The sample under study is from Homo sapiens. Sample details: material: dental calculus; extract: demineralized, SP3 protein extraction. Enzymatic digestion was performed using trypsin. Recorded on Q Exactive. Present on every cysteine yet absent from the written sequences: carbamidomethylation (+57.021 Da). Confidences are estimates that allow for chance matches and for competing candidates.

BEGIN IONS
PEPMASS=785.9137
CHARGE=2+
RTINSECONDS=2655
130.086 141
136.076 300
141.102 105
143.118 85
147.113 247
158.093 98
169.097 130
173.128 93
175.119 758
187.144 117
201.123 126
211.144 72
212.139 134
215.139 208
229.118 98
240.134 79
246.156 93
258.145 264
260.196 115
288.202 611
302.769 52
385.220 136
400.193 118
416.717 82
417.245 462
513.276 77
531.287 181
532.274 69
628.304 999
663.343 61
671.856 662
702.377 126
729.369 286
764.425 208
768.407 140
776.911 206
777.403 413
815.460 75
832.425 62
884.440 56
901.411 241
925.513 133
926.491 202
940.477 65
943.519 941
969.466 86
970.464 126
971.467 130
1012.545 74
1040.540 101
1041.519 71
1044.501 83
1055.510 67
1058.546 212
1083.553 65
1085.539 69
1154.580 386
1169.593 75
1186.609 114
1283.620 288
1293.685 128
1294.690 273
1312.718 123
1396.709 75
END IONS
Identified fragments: y1 = 175.12, y2 = 288.20, y3 = 417.25, y4 = 532.27, y6 = 702.38, y7 = 815.46, y8 = 943.52, y9 = 1058.55, y10 = 1186.61, y11++ = 671.86, y12++ = 729.37, b2 = 229.12, b3 = 385.22, b4 = 513.28, b5 = 628.30, b8 = 940.48, b10 = 1154.58, b11 = 1283.62, b12 = 1396.71, y1-NH3 = 158.09, y8-H2O = 925.51, y8-NH3 = 926.49, y9-H2O = 1040.54, y9-NH3 = 1041.52, y11-NH3++ = 663.34, a2 = 201.12, precursor-H2O++ = 776.91, precursor-NH3++ = 777.40, int. N[Deamidated]RQ = 400.19
Putative peptide: LN[Deamidated]RQN[Deamidated]QIAVDEIR
Match confidence: 99%
Molecular formula: C65H111N21O24 | Calculated monoisotopic mass: 1569.8111 Da | Precursor error: +1.1 ppm | Bonds covered: 12 of 12 | Protein match: Myeloperoxidase (MPO, P05164) | Position in protein: 557-569 | Order not fixed by the main ion series: none